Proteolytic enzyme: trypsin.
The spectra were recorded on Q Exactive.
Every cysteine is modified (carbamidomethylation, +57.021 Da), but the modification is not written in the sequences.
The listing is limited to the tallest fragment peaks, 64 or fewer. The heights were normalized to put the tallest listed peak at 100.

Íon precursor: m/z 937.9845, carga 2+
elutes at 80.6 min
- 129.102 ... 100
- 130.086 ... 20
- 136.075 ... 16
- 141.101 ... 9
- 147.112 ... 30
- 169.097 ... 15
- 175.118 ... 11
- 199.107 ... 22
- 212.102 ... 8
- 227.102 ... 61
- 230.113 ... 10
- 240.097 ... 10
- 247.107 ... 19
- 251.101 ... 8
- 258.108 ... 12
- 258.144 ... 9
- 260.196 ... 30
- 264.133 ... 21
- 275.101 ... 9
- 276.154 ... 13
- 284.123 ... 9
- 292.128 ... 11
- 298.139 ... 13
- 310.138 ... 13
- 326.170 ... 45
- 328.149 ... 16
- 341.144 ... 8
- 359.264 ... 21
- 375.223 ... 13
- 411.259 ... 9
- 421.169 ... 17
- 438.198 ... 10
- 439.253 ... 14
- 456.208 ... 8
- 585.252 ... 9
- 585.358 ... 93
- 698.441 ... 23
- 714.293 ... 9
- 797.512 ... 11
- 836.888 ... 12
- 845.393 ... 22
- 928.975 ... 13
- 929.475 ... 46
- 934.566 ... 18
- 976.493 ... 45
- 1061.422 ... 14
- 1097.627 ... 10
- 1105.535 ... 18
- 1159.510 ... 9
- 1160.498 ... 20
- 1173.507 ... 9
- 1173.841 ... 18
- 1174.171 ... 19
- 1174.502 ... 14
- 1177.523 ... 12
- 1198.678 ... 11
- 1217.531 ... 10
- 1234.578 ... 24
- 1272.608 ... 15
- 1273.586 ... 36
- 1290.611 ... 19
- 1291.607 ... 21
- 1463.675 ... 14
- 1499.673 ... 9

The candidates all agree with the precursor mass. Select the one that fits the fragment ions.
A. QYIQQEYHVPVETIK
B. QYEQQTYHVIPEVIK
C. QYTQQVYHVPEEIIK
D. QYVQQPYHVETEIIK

B: QYEQQTYHVIPEVIK. Series b and y, matched ions: 3 for A, 13 for B, 3 for C and 4 for D.

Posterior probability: 0.99
Peak labels: 129.102 [y1-H2O]; 130.086 [y1-NH3]; 136.075 [Y immonium]; 147.112 [y1]; 199.107 [int PE-CO]; 212.102 [int QT-H2O]; 227.102 [int PE]; 230.113 [int QT]; 240.097 [int EQ-H2O]; 258.108 [int EQ]; 260.196 [y2]; 264.133 [a2]; 275.101 [b2-NH3]; 292.128 [b2]; 326.170 [int PEV]; 359.264 [y3]; 421.169 [b3]; 439.253 [int VIPE]; 585.358 [y5]; 698.441 [y6]; 797.512 [y7]; 928.975 [p-H2O^2]; 929.475 [p-NH3^2]; 934.566 [y8]; 1061.422 [b8-NH3]; 1097.627 [y9]; 1159.510 [b9-H2O]; 1160.498 [b9-NH3]; 1177.523 [b9]; 1198.678 [y10]; 1273.586 [b10-NH3]; 1290.611 [b10]; 1291.607 [b10 M+1]; 1499.673 [b12-NH3]
Probable co-eluting peptide: DAPETQEEPEEFVVEK, charge 2, m/z 938.43; its peaks: 276.154 [y2]; 284.123 [b3]; 375.223 [y3]; 976.493 [y8]; 1105.535 [y9]; 1234.578 [y10]; 1463.675 [y12]